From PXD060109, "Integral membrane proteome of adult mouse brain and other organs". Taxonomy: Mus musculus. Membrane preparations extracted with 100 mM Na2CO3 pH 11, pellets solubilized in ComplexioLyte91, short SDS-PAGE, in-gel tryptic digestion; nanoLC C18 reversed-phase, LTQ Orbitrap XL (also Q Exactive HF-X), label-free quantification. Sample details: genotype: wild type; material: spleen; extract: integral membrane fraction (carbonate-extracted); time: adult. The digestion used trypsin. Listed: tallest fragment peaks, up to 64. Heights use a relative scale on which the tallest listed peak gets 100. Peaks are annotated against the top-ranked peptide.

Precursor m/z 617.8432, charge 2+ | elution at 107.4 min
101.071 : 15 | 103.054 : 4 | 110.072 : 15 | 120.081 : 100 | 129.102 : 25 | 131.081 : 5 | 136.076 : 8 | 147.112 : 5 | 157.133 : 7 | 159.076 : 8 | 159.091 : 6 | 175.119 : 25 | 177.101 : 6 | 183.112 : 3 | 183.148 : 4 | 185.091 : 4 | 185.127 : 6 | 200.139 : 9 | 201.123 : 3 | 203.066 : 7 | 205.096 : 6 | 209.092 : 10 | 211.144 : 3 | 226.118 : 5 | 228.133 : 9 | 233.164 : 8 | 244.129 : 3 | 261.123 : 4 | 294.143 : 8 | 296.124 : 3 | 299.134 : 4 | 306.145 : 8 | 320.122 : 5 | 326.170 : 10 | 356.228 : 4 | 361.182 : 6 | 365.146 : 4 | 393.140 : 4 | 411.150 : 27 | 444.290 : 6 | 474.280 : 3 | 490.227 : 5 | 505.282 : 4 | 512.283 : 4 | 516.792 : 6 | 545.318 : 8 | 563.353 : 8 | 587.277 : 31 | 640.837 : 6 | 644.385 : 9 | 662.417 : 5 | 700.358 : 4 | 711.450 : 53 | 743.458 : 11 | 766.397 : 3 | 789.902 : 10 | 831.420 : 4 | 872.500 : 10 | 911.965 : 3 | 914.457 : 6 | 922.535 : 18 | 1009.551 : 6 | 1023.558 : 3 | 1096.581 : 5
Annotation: 175.119 y1; 444.290 y4; 711.450 y7; 356.228 y7^2; 209.092 b2; 296.124 b3; 411.150 b4; 922.535 y9-17; 505.282 y10-17^2; 393.140 b4-18; 326.170 internal-DLP; 101.071 Q immonium
Sequence: [Gln->pyro-Glu]-QPSDLPGIVAVR, 99%
Error: +0.1 ppm | Intensity explained: 29% | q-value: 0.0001 | Species: Mus musculus | Observed mass: 1233.672 Da
Probable second peptide in the scan: TGFINLDKPSNPSSHEVVAWIR [z=4] - 159.076 b2; 306.145 b3; 474.280 y3; 545.318 y4; 644.385 y5; 743.458 y6; 872.500 y7; 1009.551 y8; 1096.581 y9